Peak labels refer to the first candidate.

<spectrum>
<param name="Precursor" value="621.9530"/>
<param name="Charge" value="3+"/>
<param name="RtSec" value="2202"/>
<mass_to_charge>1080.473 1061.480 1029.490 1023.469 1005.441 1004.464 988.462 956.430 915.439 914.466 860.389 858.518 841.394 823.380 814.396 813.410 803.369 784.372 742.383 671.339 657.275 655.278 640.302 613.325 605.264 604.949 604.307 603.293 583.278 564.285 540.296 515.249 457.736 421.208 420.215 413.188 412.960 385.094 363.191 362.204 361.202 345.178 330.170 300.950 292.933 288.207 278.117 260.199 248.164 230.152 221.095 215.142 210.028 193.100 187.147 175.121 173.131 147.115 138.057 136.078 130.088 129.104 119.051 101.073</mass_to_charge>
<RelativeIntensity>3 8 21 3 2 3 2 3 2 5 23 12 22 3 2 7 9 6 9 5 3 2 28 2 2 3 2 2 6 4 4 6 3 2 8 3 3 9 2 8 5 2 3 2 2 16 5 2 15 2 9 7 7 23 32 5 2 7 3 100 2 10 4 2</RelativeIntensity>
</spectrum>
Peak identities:
- y1 +K, 147.12
- y2 +T, 248.16
- y3 +D, 363.19
- y4 +G, 420.22
- y5 +Y, 583.28
- y6 +G, 640.30
- y7 +Y, 803.37
- y8 +G, 860.39
- y10 +GY, 1080.47
- b6, 564.29
- b8 +GY, 784.37
- b9 +G, 841.39
- b10 +Y, 1004.46
- b11 +G, 1061.48
- y1-18, 129.10
- y1-17, 130.09
- y2-18, 230.15
- y3-18, 345.18
- y9-18, 1005.44
- b7-18, 603.29
- b9-18, 823.38
- internal-GY-28, 193.10
- internal-GY, 221.10
- internal-GYG, 278.12
- immonium Y, 136.08
Shortlist:
- KGSAGYGYGYGYGYGDTK: 99%
Error: +13.9 ppm
Bonds covered: 11 of 17
Protein: Tyrosine-protein kinase CpsD (KIJ12_08760, A0A9Q3SZW0)
Taxon: Leuconostoc gasicomitatum
Measured neutral mass: 1862.837 Da
Residues the ladder does not order: K1-Y6, G7-Y8

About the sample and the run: Sample conditions: material: bacterial cells; medium: meat simulation medium; time: exponential growth phase. The protease used was trypsin. Instrument used: Q Exactive HF-X. Fragmentation used: HCD.